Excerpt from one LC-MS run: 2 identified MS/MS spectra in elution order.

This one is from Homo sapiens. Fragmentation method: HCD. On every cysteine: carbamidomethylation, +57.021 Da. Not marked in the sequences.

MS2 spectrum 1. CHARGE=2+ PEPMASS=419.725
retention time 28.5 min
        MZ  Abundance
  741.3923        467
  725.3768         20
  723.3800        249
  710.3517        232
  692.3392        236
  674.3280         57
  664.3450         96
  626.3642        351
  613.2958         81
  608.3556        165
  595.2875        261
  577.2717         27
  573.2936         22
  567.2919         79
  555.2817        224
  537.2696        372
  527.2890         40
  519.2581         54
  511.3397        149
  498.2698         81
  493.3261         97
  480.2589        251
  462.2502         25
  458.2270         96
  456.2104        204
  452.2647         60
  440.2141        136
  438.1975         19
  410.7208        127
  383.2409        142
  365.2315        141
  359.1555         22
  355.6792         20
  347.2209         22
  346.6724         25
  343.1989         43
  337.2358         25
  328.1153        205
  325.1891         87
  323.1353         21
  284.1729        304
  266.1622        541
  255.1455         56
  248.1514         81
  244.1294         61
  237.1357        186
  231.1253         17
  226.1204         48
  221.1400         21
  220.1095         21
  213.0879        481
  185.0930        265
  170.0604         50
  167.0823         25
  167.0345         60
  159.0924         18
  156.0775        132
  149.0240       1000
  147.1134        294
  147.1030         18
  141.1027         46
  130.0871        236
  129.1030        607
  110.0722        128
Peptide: PDDKVHK
P(correct): 0.99
Formula: C36H59N11O12
Calculated mass: 837.4345 Da
Intensity explained: 70%
Bond coverage: 6 of 6
Organism: Homo sapiens
Observed mass: 837.435 Da
Peak annotations: 110.0722 = H immonium | 129.1030 = y1-H2O | 130.0871 = y1-NH3 | 147.1134 = y1 | 185.0930 = a2 | 213.0879 = b2 | 237.1357 = int(VH) | 244.1294 = int(DK) | 266.1622 = y2-H2O | 284.1729 = y2 | 328.1153 = b3 | 343.1989 = int(DKV) | 346.6724 = b6²⁺ | 359.1555 = int(DDK) | 365.2315 = y3-H2O | 383.2409 = y3 | 410.7208 = parent-H2O²⁺ | 438.1975 = b4-H2O | 456.2104 = b4 | 458.2270 = int(DDKV) | 480.2589 = int(DKVH) | 493.3261 = y4-H2O | 511.3397 = y4 | 537.2696 = b5-H2O | 555.2817 = b5 | 608.3556 = y5-H2O | 626.3642 = y5 | 664.3450 = a6 | 674.3280 = b6-H2O | 692.3392 = b6 | 723.3800 = y6-H2O | 741.3923 = y6

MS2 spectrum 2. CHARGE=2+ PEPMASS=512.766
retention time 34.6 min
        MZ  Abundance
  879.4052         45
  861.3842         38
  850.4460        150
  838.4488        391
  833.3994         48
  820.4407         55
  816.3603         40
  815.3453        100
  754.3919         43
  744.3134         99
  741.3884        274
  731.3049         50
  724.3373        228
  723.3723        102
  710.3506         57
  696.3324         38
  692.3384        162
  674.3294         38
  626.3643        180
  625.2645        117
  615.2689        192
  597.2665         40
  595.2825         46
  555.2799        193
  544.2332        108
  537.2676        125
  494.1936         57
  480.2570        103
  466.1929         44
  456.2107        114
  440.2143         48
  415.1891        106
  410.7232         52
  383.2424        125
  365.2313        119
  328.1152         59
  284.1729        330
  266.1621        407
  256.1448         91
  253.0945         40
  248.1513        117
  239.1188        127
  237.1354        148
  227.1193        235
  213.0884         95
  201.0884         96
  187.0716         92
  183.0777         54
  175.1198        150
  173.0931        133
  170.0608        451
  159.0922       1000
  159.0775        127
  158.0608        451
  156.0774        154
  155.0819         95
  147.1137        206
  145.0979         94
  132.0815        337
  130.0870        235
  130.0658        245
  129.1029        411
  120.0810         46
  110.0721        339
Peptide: WPDDKVHK
P(correct): 0.99
Formula: C47H69N13O13
Calculated mass: 1023.5138 Da
Intensity explained: 51%
Bond coverage: 6 of 7
Organism: Homo sapiens
Observed mass: 1023.517 Da
Peak annotations: 110.0721 = H immonium | 129.1029 = y1-H2O | 130.0870 = y1-NH3 | 147.1137 = y1 | 159.0922 = W immonium | 256.1448 = a2 | 266.1621 = y2-H2O | 284.1729 = y2 | 328.1152 = int(PDD) | 365.2313 = y3-H2O | 383.2424 = y3 | 410.7232 = y7-H2O²⁺ | 456.2107 = int(PDDK) | 480.2570 = int(DKVH) | 555.2799 = int(PDDKV) | 625.2645 = b5-NH3 | 626.3643 = y5 | 692.3384 = int(PDDKVH) | 724.3373 = b6-NH3 | 741.3884 = y6 | 820.4407 = y7-H2O | 838.4488 = y7